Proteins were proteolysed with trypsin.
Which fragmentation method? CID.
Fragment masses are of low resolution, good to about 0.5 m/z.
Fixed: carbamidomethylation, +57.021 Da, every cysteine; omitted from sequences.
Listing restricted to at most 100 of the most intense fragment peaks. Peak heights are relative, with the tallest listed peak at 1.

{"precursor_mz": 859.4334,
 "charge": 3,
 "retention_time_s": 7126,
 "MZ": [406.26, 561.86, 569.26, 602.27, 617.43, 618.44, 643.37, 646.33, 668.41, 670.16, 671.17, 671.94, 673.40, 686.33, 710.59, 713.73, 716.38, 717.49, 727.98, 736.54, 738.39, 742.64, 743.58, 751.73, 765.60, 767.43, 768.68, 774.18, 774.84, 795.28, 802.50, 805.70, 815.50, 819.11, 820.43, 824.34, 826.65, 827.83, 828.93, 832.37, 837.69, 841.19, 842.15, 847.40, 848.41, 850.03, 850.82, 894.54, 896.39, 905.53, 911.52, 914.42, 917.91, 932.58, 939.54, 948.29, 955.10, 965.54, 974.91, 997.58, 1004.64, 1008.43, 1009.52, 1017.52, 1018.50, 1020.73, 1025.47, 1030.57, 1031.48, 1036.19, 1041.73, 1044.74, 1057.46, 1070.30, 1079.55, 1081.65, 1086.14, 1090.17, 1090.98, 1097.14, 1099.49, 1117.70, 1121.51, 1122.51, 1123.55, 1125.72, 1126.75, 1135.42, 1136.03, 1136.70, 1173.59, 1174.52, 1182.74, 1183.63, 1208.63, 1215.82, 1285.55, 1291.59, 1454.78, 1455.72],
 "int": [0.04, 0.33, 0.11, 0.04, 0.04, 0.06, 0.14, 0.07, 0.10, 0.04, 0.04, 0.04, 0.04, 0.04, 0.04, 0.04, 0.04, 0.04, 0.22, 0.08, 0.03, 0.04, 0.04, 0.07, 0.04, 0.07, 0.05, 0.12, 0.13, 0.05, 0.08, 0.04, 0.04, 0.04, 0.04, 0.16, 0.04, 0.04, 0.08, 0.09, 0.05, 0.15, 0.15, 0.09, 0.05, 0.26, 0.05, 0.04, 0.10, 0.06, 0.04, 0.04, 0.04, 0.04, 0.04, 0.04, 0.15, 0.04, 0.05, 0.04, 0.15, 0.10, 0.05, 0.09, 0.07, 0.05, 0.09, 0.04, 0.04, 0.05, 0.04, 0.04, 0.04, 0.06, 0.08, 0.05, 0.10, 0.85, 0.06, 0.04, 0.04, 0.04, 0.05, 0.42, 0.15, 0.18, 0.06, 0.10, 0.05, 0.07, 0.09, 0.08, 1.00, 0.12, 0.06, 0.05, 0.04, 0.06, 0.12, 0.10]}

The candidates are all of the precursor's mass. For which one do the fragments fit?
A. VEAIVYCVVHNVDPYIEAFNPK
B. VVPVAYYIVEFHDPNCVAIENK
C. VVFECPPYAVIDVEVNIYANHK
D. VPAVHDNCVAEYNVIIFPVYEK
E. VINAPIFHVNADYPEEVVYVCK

E

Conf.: near certain, 99%
Annotated peaks:
- 1182.74: y_20++
- 1090.17: y_18++
- 1122.51: y_9
- 561.86: y_9++
- 727.98: b_13++
- 1125.72: y_19++
- 955.10: b_17++
- 1004.64: b_18++
- 841.19: b_15++
- 1123.55: y_9 iso1
- 643.37: y_10++
- 1454.78: b_13
- 569.26: y_4
- 1008.43: y_8-NH3
- 668.41: y_5
- 1086.14: b_19++
- 1135.42: b_20++
- 1455.72: b_13 iso1
- 896.39: y_7
- 1025.47: y_8
- 1173.59: y_20-H2O++
- 832.37: b_15-NH3++ or b_15-H2O++
- 736.54: y_12++
- 767.43: y_6
- 646.33: b_12++
- 905.53: b_16++
- 1291.59: b_12
- 1009.52: y_8-NH3 iso1
- 1285.55: y_10
- 406.26: y_3
- 911.52: y_15++
- 738.39: b_7-NH3